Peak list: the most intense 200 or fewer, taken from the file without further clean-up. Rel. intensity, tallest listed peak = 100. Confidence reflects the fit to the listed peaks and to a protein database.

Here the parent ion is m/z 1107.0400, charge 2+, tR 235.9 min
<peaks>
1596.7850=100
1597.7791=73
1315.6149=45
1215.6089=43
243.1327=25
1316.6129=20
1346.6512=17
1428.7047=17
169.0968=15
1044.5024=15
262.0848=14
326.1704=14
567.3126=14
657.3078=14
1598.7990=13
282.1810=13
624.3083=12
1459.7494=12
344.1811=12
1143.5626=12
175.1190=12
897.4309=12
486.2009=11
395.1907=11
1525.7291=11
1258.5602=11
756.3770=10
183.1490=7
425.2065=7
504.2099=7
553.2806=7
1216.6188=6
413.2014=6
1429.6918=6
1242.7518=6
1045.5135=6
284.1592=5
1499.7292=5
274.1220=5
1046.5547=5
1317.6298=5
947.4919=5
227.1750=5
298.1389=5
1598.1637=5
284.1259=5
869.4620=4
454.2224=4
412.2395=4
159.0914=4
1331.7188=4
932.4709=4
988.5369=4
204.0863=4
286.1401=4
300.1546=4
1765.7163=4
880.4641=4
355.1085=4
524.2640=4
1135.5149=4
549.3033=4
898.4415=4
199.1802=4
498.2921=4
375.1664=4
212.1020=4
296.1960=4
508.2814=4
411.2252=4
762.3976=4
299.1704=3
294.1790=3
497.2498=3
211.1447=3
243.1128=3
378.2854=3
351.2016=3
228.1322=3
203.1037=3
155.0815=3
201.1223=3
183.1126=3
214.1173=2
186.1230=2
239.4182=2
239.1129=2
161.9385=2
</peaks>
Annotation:
y1 +R 175.12
y3 +SY 425.21
y4 +Q 553.28
y5 +A 624.31
y7 +C(+57.02)I 897.43
y8 +F 1044.50
y9 +V 1143.56
y11 +GD 1315.61
y12 +L 1428.70
y13 +A 1499.73
y14 +P 1596.79
b2 +LE 243.13
b3 +T 344.18
b4 +C(+57.02) 504.21
b3-H2O 326.17
b4-H2O 486.20
b8-H2O 880.46
int PA 169.10
int LP-CO 183.15
int LP 211.14
int TC(+57.02) 262.08
int C(+57.02)L 274.12
int LPA 282.18
int LGD 286.14
y7 M+1 898.44
y8 M+1 1045.51
y11 M+1 1316.61
y14 M+1 1597.78
Likeliest peptide: LETC(+57.02)LPALGDVFC(+57.02)IAQSYR
Confidence in the match: very strong
Also possible: none found
Mods: carbamidomethylation on C4 and carbamidomethylation on C13
Formula: C97H153N25O30S2
Theoretical neutral mass: 2212.0657 Da
Error: -0.1 ppm
Intensity explained: 58%
Backbone bonds with an ion: 14 of 18
Protein match: Asparagine--tRNA ligase, cytoplasmic (NARS1, O43776)
Location: 304-322
Taxon: Homo sapiens
Measured neutral mass: 2212.065 Da

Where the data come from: Origin (species): Homo sapiens. The sample: material: colon mucosa biopsy (sigmoid); clinical group: ulcerative colitis (non-inflamed tissue); method: nanoLC C18, Q Exactive Plus, positive DDA, label-free. The method of fragmentation was HCD.